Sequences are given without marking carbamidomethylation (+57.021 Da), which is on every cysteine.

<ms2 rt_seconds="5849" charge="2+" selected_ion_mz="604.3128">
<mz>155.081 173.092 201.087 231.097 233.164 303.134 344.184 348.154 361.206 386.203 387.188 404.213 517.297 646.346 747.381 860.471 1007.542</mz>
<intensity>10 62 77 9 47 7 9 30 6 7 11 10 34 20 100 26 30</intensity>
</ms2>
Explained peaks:
ion	m/z
y3 +QEK	404.213
y4 +I	517.297
y5 +E	646.346
y6 +T	747.381
y7 +I	860.471
y8 +F	1007.542
b2 +AE	201.087
b3 +F	348.154
y3-H2O	386.203
y3-NH3	387.188
a2	173.092
internal TE	231.097
Interpretation: AEFITEIQEK
Estimated probability: 99%
Also possible: nothing close
Modified residues: none; Formula: C54H86N12O19; Observed mass: 1206.611 Da

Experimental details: Proteins were subjected to digestion with trypsin. The data come from Q Exactive.